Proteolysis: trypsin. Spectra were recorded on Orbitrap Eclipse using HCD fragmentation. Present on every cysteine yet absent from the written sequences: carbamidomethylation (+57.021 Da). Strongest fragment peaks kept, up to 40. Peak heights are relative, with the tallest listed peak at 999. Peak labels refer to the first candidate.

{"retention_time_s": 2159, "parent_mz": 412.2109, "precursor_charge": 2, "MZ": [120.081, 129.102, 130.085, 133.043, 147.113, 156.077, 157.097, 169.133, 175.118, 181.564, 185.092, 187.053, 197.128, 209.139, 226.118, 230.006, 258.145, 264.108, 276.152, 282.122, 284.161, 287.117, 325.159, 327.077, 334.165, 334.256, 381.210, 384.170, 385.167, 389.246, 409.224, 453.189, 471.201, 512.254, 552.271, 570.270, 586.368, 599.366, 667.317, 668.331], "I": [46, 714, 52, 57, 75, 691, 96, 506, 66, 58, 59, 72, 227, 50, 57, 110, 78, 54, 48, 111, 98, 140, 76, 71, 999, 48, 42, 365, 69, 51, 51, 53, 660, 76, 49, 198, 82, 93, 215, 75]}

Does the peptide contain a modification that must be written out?
No reportable modification.

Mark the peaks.
156.08 y1+; 287.12 y2+; 384.17 y3+; 471.20 y4+; 570.27 y5+; 667.32 y6+; 334.17 y6++; 157.10 b2+; 453.19 y4-H2O+; 325.16 y6-H2O++; 129.10 a2+; 169.13 internal VP-CO; 185.09 internal SP; 197.13 internal VP; 284.16 internal PVS; 381.21 internal PVSP; 512.25 internal PVSPM

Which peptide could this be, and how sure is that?
GVPVSPMH
Reliability: 99%

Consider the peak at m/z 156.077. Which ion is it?
The ion y1+ gives the peak at m/z 156.077; it corresponds to the last residue (H), charge 1+.

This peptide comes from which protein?
Mucin-5AC (MUC5AC, P98088), residues 5647 to 5654.

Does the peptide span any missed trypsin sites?
None present.